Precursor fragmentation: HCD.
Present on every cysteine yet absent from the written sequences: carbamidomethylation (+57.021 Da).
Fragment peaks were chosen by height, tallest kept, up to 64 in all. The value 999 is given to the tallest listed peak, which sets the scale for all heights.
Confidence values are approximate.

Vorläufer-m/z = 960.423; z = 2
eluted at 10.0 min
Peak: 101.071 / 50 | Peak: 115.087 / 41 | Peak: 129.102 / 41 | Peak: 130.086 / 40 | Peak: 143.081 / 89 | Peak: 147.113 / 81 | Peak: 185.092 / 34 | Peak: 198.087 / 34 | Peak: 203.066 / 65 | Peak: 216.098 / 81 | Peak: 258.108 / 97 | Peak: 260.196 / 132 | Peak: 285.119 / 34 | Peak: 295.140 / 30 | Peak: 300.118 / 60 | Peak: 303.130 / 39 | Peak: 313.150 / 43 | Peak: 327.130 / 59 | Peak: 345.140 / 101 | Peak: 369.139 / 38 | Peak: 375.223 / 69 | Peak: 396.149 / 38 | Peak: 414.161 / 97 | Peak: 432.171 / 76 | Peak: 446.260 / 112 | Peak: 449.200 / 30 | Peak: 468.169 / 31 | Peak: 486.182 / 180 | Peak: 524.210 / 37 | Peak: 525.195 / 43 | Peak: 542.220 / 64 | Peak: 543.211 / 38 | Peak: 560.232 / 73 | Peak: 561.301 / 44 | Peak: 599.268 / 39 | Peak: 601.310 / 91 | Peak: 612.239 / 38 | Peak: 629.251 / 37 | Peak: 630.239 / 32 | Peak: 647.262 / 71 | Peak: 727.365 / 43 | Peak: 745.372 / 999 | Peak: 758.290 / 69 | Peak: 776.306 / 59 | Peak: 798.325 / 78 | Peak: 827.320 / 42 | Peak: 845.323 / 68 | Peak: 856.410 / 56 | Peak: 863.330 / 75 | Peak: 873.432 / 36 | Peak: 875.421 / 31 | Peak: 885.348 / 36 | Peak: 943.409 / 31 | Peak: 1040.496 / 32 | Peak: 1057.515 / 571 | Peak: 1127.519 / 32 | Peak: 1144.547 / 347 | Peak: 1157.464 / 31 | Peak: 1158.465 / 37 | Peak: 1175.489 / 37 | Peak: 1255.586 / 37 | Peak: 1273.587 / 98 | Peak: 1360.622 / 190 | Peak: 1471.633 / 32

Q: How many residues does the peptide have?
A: A total of 19 residues.

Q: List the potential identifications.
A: AADSSQSESPSQPSDADIK (prob. 99%)

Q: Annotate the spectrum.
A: imm Q (101.07), a2 (115.09), y1-H2O (129.10), y1-NH3 (130.09), b2 (143.08), y1 (147.11), internal-SP (185.09), internal-SQ-H2O (198.09), internal-DS (203.07), internal-SQ (216.10), b3 (258.11), y2 (260.20), internal-SSQ-H2O (285.12), internal-PSQ-H2O (295.14), internal-PSD (300.12), internal-SSQ (303.13), internal-PSQ (313.15), b4-H2O (327.13), b4 (345.14), y3 (375.22), b5-H2O (414.16), b5 (432.17), y4 (446.26), internal-PSDAD (486.18), b6-H2O (542.22), b6 (560.23), internal-PSDADI (599.27), b7-H2O (629.25), b7-NH3 (630.24), b7 (647.26), y7-H2O (727.37), y7 (745.37), b8-H2O (758.29), b8 (776.31), b9-H2O (845.32), y8-NH3 (856.41), b9 (863.33), y8 (873.43), y10-NH3 (1040.50), y10 (1057.52), y11-NH3 (1127.52), y11 (1144.55), b12-H2O (1157.46), b12-H2O isotope (1158.47), b12 (1175.49), y12-H2O (1255.59), y12 (1273.59), y13 (1360.62)